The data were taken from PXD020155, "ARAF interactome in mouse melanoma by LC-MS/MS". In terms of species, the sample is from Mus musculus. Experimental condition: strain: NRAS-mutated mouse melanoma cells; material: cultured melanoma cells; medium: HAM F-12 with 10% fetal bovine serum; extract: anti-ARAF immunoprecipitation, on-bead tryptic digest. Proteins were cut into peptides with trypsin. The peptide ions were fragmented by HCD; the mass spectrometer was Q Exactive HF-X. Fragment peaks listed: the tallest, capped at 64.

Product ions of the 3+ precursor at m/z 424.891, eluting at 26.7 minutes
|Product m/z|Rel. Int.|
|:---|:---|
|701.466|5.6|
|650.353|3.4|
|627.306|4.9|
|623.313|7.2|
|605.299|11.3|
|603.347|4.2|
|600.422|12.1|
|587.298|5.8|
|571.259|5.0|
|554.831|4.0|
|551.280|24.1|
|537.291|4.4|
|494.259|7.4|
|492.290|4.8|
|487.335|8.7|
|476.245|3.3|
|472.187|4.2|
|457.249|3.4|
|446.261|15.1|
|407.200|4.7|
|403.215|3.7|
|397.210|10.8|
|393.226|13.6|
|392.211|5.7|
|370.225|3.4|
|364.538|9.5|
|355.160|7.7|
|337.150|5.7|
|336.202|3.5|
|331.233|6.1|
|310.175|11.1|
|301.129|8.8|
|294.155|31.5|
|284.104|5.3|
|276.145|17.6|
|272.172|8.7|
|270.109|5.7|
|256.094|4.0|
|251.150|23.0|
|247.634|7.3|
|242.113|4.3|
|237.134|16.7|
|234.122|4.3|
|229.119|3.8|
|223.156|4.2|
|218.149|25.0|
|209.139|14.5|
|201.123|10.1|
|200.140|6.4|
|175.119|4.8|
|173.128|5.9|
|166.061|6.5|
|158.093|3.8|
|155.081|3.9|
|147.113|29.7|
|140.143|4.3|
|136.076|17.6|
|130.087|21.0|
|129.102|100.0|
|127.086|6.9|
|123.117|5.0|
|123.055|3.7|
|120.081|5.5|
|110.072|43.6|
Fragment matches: immonium H at 110.072, y1-H2O at 129.102, y1-NH3 at 130.087, immonium Y at 136.076, y1 at 147.113, a2 at 223.156, internal-GPS at 242.113, y4++ at 247.634, b2 at 251.150, y5++ at 276.145, y2 at 310.175, y3 at 397.210, y4-H2O at 476.245, y4 at 494.259, y5 at 551.280, b6-H2O at 605.299, b6 at 623.313, y6 at 650.353
Sequences that fit:
#1 LHPTSSVGPSYK 0.99
Modified residues: none | Chemical formula: C57H89N15O18 | Matched intensity: 50% | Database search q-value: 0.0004 | Measured neutral mass: 1271.651 Da